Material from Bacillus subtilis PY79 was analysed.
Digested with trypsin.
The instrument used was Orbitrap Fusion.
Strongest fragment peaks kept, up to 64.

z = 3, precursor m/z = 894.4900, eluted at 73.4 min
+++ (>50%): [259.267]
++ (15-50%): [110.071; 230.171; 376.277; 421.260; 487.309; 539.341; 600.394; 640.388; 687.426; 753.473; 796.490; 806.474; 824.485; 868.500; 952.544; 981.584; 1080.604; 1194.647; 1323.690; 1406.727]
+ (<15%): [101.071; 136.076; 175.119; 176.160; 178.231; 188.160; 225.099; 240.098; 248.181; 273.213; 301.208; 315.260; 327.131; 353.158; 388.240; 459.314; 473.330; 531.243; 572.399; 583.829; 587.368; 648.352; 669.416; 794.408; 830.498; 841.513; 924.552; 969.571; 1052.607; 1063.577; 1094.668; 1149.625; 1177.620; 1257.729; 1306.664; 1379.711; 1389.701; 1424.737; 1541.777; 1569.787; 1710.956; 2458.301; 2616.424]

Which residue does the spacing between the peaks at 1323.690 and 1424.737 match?
Observed 101.047, residue mass 101.048, matched to threonine (T).

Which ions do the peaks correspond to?
376.28 -> y1 +K[TMT6plex], 539.34 -> y2 +Y, 640.39 -> y3 +T, 753.47 -> y4 +L, 868.50 -> y5 +D, 981.58 -> y6 +L, 1094.67 -> y7 +I, 1257.73 -> y8 +Y, 301.21 -> b1 +[TMT6plex]-A, 388.24 -> b2 +S, 487.31 -> b3 +V, 600.39 -> b4 +I, 687.43 -> b5 +S, 824.49 -> b6 +H, 952.54 -> b7 +Q, 1080.60 -> b8 +Q, 1194.65 -> b9 +N, 1323.69 -> b10 +E, 1424.74 -> b11 +T, 794.41 -> b12 2+ +Y, 669.42 -> b5-H2O, 806.47 -> b6-H2O, 1063.58 -> b8-NH3, 1177.62 -> b9-NH3, 1306.66 -> b10-NH3, 1406.73 -> b11-H2O, 1569.79 -> b12-H2O, 273.21 -> a1, 459.31 -> a3, 572.40 -> a4, 796.49 -> a6, 924.55 -> a7, 1052.61 -> a8, 225.10 -> internal-SH, 353.16 -> internal-SHQ, 101.07 -> Q immonium, 110.07 -> H immonium, 136.08 -> Y immonium, 230.17 -> cleaved tag

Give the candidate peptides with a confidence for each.
1. [TMT6plex]-ASVISHQQNETYILDLTYK[TMT6plex] - 99%

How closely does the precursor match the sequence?
The error is +0.1 ppm relative to the theoretical m/z of 894.4899.

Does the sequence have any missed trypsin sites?
There are none.

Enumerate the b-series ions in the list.
b1, b2, b3, b4, b5, b6, b7, b8, b9, b10, b11 and b12.

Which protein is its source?
Uncharacterized protein YybI (yybI, P37495), residues 158 to 176.